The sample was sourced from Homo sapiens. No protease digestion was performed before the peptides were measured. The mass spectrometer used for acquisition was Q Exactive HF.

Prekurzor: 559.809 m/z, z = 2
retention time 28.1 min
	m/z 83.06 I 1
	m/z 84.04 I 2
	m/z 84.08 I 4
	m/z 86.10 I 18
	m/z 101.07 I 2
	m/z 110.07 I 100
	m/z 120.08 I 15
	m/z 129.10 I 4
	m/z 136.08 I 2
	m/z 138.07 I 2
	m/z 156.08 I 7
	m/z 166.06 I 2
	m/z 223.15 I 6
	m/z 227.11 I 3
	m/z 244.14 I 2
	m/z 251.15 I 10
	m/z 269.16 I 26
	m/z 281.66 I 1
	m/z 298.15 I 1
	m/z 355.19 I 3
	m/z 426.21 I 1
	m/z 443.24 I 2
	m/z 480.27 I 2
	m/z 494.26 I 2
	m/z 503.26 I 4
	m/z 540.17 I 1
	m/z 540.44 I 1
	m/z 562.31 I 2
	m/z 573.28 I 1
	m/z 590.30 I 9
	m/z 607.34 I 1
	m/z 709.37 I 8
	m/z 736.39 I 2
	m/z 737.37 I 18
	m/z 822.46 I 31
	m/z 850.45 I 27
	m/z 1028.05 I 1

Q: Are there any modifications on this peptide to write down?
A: Nope.

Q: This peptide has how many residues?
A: 9 residues long.

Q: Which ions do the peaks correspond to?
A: y2 +HL (269.16) | b2 +SR (244.14) | b4 +AQ (443.24) | b5 +F (590.30) | b6 +F (737.37) | b7 +L (850.45) | b8(2+) +H (494.26) | y2-H2O (251.15) | b2-NH3 (227.11) | b3-NH3 (298.15) | b4-NH3 (426.21) | b5-NH3 (573.28) | a5 (562.31) | a6 (709.37) | a7 (822.46) | imm(Q-NH3) (84.04) | imm(L/I) (86.10) | imm(Q) (101.07) | imm(H) (110.07) | imm(F) (120.08)

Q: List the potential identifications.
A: SRAQFFLHL - near certain

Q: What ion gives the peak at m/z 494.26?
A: Identity of m/z 494.26: b8(2+) - the first 8 residues (SRAQFFLH), charge 2+.

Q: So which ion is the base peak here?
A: mz=110.07; ion=imm(H); description=the immonium ion of histidine